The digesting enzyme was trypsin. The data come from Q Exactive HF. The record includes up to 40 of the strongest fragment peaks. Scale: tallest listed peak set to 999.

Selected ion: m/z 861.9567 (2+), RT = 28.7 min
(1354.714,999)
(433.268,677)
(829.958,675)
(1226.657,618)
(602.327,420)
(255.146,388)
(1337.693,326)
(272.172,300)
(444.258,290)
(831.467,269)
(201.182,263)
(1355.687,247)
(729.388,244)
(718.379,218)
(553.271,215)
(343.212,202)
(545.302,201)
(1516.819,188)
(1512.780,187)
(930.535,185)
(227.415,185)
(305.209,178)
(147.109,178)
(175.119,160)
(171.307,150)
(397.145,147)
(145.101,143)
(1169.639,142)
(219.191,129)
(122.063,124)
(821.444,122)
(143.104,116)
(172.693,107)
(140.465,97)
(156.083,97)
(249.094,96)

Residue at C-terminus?
Arginine, i.e. R.

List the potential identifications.
[+304.2054]-QGGGNLVTM[+15.9949]TTAPR [99%]

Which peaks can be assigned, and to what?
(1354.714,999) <unassigned>
(433.268,677) <b1>
(829.958,675) <precursor-CH4SO++>
(1226.657,618) <y13-CH4SO>
(602.327,420) <unassigned>
(255.146,388) <y2-NH3>
(1337.693,326) <unassigned>
(272.172,300) <y2>
(444.258,290) <y4>
(831.467,269) <b6>
(201.182,263) <unassigned>
(1355.687,247) <unassigned>
(729.388,244) <y7-CH4SO>
(718.379,218) <b5>
(553.271,215) <unassigned>
(343.212,202) <y3>
(545.302,201) <y5>
(1516.819,188) <unassigned>
(1512.780,187) <unassigned>
(930.535,185) <b7>
(227.415,185) <unassigned>
(305.209,178) <unassigned>
(147.109,178) <unassigned>
(175.119,160) <y1>
(171.307,150) <unassigned>
(397.145,147) <unassigned>
(145.101,143) <unassigned>
(1169.639,142) <unassigned>
(219.191,129) <unassigned>
(122.063,124) <unassigned>
(821.444,122) <unassigned>
(143.104,116) <unassigned>
(172.693,107) <unassigned>
(140.465,97) <unassigned>
(156.083,97) <unassigned>
(249.094,96) <unassigned>

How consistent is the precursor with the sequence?
The deviation from the calculated m/z of 861.9591 is -2.8 ppm.

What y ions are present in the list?
y1, y2, y3, y4 and y5.

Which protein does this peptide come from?
Amine oxidase (LOC102168295, A0A452DSW4), residues 203 to 216.